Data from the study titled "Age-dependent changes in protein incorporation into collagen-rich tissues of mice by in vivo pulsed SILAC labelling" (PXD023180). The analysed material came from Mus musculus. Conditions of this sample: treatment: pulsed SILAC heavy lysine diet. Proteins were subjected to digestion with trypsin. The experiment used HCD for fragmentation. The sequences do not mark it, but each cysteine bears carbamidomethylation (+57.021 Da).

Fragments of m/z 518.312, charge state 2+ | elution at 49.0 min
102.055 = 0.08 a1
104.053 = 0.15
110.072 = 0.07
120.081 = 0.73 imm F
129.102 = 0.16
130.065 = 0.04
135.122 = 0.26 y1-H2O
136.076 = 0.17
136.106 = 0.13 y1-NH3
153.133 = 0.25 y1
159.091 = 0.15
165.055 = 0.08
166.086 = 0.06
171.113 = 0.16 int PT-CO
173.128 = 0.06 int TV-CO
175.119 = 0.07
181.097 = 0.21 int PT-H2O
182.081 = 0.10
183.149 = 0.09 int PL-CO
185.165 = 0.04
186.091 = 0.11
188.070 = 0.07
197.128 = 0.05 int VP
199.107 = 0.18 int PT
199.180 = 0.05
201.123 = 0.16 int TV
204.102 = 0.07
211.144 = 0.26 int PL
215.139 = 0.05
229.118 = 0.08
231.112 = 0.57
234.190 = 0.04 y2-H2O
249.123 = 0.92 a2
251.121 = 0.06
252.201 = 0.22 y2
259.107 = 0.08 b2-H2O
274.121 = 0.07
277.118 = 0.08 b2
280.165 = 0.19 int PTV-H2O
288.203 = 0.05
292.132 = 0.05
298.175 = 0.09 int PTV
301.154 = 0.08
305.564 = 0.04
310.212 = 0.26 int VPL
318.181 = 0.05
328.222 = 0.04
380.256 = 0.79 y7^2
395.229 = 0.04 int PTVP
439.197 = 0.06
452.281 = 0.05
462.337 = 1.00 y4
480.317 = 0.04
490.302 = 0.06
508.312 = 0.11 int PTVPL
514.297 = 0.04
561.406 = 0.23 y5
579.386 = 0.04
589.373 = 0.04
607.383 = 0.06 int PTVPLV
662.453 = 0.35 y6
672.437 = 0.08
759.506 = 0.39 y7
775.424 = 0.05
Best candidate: EFPTVPLVK(+6.02)
Posterior probability: 99%
Mods: a heavy SILAC label on K9
Theoretical neutral mass: 1034.6108 Da
Explained intensity: 71%
Taxon: Mus musculus
Measured neutral mass: 1034.609 Da